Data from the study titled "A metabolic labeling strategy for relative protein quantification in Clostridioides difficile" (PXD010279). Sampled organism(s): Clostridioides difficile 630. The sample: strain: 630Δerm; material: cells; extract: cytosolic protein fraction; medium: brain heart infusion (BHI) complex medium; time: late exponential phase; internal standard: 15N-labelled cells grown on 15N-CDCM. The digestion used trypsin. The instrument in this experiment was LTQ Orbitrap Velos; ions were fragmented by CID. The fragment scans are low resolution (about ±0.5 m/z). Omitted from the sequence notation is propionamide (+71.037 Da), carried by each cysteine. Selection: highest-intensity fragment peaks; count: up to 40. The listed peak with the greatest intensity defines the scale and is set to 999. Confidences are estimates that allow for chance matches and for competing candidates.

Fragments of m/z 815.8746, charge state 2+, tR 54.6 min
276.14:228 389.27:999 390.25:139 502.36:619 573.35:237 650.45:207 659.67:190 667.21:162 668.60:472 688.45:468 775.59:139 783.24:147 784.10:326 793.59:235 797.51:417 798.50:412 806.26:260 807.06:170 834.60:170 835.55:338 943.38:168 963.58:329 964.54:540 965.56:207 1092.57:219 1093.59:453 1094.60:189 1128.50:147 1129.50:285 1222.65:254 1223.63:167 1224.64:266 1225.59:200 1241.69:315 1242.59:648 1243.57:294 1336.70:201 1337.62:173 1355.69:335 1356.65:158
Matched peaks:
276.14  y2
389.27  y3
502.36  y4
573.35  y5
688.45  y6
835.55  y7
964.54  y8
1093.59  y9
1222.65  y10
1336.70  y11
667.21  b5
943.38  b7
1129.50  b9
1242.59  b10
1355.69  b11
650.45  b5-NH3
1224.64  b10-H2O
390.25  y3 13C
965.56  y8 13C
1094.60  y9 13C
1223.63  y10 13C
1225.59  b10-H2O 13C
1243.57  b10 13C
1356.65  b11 13C
Proposed sequence: FFNEEEM[+15.9949]N[+0.9840]AILTR, 99%
Modifications: oxidation on M7 and deamidation on N8
Formula: C71H107N17O25S
Theoretical neutral mass: 1629.7345 Da
Precursor mass error: +0.1 ppm
Matched intensity: 65%
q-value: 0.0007
Observed mass: 1629.735 Da
Residues the ladder does not order: T12-R13